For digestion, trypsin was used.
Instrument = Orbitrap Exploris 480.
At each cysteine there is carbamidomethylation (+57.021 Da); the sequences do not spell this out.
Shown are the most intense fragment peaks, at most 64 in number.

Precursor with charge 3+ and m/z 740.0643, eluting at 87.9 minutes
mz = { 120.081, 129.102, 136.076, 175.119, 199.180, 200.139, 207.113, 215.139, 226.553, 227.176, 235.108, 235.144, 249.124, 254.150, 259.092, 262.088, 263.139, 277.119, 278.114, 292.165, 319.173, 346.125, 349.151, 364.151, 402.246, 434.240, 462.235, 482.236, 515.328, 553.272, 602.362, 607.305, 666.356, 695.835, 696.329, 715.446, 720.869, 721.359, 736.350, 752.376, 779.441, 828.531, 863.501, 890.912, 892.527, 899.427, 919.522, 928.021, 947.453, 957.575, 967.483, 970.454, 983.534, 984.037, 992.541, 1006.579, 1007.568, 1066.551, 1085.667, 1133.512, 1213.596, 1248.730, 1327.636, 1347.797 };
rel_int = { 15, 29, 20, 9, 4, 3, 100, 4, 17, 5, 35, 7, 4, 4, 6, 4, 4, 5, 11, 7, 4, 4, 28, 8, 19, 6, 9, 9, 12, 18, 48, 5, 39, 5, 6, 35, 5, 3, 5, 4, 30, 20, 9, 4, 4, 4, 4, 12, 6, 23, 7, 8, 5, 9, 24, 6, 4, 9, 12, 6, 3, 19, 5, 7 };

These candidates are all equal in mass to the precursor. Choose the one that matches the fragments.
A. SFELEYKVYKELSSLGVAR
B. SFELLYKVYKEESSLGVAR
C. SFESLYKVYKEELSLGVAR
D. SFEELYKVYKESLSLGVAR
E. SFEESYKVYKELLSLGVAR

E
The b and y ions that match come to 8 for A, 8 for B, 10 for C, 11 for D and 19 for E.

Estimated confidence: 99%
Marked peaks: 207.113 a2 | 602.362 y6 | 715.446 y7 | 235.108 b2 | 992.541 y17 2+ | 957.575 y9 | 828.531 y8 | 136.076 immonium Y | 402.246 y4 | 1248.730 y11 | 120.081 immonium F | 1085.667 y10 | 515.328 y5 | 928.021 y16 2+ | 863.501 y15 2+ | 175.119 y1 | 984.037 y17-NH3 2+ | 970.454 b8 | 364.151 b3 | 1347.797 y12 | 292.165 int YK | 235.144 int VY-CO | 1133.512 b9 | 259.092 int EE | 277.119 int FE | 983.534 y17-H2O 2+ | 695.835 b11 2+ | 227.176 int LL | 199.180 int LL-CO | 346.125 int EES | 249.124 int FE-CO | 263.139 int VY | 752.376 b12 2+
Likely co-fragmented peptide: GTIGTIHATDVM[Oxidation]NLILAYSGR, 3+, precursor 740.39. Ions: 319.173 y3 | 482.236 y4 | 553.272 y5 | 666.356 y6 | 779.441 y7 | 892.527 y8 | 967.483 b10 | 1066.551 b11 | 1213.596 b12 | 1327.636 b13